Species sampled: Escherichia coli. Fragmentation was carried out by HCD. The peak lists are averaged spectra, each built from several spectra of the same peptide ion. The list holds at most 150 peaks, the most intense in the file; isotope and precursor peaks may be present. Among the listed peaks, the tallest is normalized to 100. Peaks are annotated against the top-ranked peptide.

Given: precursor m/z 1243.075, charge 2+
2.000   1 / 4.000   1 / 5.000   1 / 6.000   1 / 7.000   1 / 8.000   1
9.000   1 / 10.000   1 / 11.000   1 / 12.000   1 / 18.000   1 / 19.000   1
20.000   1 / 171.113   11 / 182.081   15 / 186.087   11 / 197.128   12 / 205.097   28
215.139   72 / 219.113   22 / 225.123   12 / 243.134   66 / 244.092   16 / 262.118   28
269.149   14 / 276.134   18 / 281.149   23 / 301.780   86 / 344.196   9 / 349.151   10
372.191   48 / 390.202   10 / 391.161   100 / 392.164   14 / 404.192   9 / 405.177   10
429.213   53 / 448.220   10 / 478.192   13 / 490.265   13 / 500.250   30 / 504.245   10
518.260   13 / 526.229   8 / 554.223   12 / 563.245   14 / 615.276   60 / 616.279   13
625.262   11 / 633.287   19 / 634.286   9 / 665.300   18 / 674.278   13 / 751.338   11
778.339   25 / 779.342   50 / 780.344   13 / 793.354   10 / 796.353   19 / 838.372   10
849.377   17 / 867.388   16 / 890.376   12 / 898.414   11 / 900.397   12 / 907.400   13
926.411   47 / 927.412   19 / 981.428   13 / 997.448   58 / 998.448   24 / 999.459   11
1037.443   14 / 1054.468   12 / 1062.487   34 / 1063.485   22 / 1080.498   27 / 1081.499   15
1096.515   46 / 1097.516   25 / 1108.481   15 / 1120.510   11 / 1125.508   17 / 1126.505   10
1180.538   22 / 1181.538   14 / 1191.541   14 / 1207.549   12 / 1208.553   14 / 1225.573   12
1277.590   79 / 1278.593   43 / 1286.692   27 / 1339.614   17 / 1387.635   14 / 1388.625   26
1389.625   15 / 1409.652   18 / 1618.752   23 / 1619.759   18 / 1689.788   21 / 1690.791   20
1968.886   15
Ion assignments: internal AV 171.11; y1 182.08; internal AN 186.09; internal FG 205.10; a2 215.14; internal FA 219.11; b2-H2O 225.12; b2 243.13; internal GAD 244.09; internal NF 262.12; internal FGA 276.13; y2 281.15; internal YAN 349.15; b3-H2O 372.19; b3 390.20; internal FGAD 391.16; internal FGAD 13C 392.16; internal ANFA 404.19; b4-H2O 429.21; internal YANV 448.22; a5 490.27; b5-H2O 500.25; b5 518.26; b6-H2O 615.28; b6-H2O 13C 616.28; b6 633.29; b6 13C 634.29; b7-H2O 778.34; b7 796.35; b8-H2O 849.38; b8 867.39; b9 981.43; b10-H2O 1062.49; b10-H2O 13C 1063.49; b10 1080.50; b10 13C 1081.50; y11 1180.54; y11 13C 1181.54; b11-NH3 1191.54; b11 1208.55; y12 1277.59; y12 13C 1278.59; y13-H2O 1387.64; y13-NH3 1388.63; y13-NH3 13C 1389.63; y15 1618.75; y15 13C 1619.76; y16 1689.79; y16 13C 1690.79; b19-H2O 1968.89
Peptide: ELFGADYANVQPHSGSQANFAVY
Conf.: very strong, 99%
Modified residues: none | Matched intensity: 62% | Protein match: Serine hydroxymethyltransferase (glyA, P0A825) | Protein's organism: Escherichia coli | Residues whose order the peaks leave open: E1-L2, G4-A5, H13-A21